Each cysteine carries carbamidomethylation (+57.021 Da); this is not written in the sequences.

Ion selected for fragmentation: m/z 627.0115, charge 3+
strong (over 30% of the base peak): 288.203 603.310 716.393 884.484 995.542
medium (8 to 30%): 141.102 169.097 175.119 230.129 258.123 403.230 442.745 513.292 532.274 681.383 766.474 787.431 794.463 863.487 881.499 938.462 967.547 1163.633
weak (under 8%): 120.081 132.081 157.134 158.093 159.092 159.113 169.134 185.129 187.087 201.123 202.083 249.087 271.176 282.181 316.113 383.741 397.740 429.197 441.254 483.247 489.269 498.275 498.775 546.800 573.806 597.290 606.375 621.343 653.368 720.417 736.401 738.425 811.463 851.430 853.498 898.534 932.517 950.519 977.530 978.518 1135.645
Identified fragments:
175.119	y(1) +R
288.203	y(2) +L
403.230	y(3) +D
532.274	y(4) +E
603.310	y(5) +A
716.393	y(6) +I
787.431	y(7) +A
884.484	y(8) +P
442.745	y(8)++
811.463	y(15)++
258.123	b(2) +AW
513.292	b(4) +VR
681.383	b(6) +PA
794.463	b(7) +L
397.740	b(7)++
881.499	b(8) +S
441.254	b(8)++
995.542	b(9) +N
498.275	b(9)++
546.800	b(10)++ +P
1163.633	b(11) +A
158.093	y(1)-NH3
271.176	y(2)-NH3
863.487	b(8)-H2O
977.530	b(9)-H2O
978.518	b(9)-NH3
489.269	b(9)-H2O++
573.806	b(11)-NH3++
230.129	a(2)
766.474	a(7)
853.498	a(8)
967.547	a(9)
1135.645	a(11)
141.102	internal PA-CO
157.134	internal AL-CO
169.097	internal PA
185.129	internal AL
201.123	internal LS
202.083	internal SN
282.181	internal PAL
316.113	internal AED
429.197	internal IAED
597.290	internal PAIAED
159.092	immonium W
498.775	b(9)++ M+1
Potential peptides:
* AWVRPALSNPAIAEDLR (99%)
PTMs: none
Error: +0.8 ppm
Explained intensity: 88%
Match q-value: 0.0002
Precursor neutral mass: 1878.013 Da
Order not fixed by the main ion series: A1-W2, V3-R4, P5-A6

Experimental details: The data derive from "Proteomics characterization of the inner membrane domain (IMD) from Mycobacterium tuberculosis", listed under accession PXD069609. Species: Mycobacterium tuberculosis TBR27. Proteins were subjected to digestion with trypsin. The instrument in this experiment was Q Exactive.